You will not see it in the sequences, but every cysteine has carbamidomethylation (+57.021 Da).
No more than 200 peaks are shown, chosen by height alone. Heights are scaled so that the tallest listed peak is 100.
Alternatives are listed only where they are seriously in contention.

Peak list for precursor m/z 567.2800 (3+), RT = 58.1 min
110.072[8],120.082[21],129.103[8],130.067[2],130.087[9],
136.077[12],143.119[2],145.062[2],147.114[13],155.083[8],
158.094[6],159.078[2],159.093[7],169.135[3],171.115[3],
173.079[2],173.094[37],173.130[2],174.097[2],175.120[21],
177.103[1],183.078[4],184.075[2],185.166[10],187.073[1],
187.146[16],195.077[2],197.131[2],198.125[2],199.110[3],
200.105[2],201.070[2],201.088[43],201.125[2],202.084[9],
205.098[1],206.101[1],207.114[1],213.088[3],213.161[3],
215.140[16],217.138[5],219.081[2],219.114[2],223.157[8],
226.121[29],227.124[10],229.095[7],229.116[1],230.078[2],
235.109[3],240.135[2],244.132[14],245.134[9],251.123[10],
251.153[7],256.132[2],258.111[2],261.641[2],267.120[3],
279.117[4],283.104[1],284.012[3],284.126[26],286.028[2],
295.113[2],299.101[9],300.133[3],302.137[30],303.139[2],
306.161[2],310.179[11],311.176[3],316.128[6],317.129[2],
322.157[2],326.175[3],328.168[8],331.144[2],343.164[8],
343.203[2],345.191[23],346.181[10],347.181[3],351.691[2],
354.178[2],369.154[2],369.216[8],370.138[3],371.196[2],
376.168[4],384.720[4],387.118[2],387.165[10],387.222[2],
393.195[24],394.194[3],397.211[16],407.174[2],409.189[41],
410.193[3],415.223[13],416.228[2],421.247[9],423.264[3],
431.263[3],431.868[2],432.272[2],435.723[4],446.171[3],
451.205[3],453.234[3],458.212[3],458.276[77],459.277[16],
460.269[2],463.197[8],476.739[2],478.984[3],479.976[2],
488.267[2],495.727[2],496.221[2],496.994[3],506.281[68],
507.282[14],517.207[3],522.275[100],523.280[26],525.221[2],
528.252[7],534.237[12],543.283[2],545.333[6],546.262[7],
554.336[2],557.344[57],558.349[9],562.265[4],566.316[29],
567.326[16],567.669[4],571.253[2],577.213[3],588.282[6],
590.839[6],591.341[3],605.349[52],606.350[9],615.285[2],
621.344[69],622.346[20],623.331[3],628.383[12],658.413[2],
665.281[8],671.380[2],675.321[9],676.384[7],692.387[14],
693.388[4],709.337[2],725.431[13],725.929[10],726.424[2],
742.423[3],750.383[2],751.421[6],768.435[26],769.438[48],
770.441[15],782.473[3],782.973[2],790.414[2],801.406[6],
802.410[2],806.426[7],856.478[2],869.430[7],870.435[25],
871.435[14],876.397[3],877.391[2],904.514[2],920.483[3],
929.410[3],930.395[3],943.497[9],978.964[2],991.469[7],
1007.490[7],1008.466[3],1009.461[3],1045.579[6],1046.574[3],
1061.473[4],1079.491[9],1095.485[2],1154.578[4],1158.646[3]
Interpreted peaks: Imm-F = 120.082, y1-NH3 = 158.094, a2 = 173.094, a2 iso1 = 174.097, y1 = 175.120, b2-H2O = 183.078, b2 = 201.088, y3²⁺ = 205.098, y4²⁺ = 261.641, b3-H2O = 284.126, NNA internal = 300.133, b3 = 302.137, b3 iso1 = 303.139, y5²⁺ = 311.176, SNN internal = 316.128, SNN internal iso1 = 317.129, y2 = 322.157, y3-CH4SO = 345.191, TLM internal = 346.181, SNNA internal = 387.165, b4-H2O = 397.211, y3 = 409.189, y3 iso1 = 410.193, b4 = 415.223, b4 iso1 = 416.228, y4-CH4SO = 458.276, y4-CH4SO iso1 = 459.277, FSNN internal = 463.197, y4 = 522.275, y4 iso1 = 523.280, b5-H2O = 528.252, b5 = 546.262, y5-CH4SO = 557.344, y5-CH4SO iso1 = 558.349, y5 = 621.344, y5 iso1 = 622.346, y6-CH4SO = 628.383, b6-H2O = 675.321, y6 = 692.387, y6 iso1 = 693.388, y7-CH4SO = 742.423, y13²⁺ = 750.383, y7 = 806.426, b8-H2O = 876.397, y9-CH4SO = 943.497, b10-H2O = 1061.473, b10 = 1079.491, y10 = 1154.578
Candidates, best first:
- AETLMFSNNAVISM[Oxidation]R (confidence 99%)
Calculated monoisotopic mass: 1698.8069 Da; Precursor error: +6.6 ppm; Matched intensity: 46%; Bond coverage: 11 of 14; Protein match: G protein-activated inward rectifier potassium channel 4 (KCNJ5, P48544); Residues: 197-211; Order taken from the database: A1-E2, F6-N8

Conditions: Origin (species): Homo sapiens. The proteins were cleaved with trypsin. Tandem mass spectra were obtained by HCD.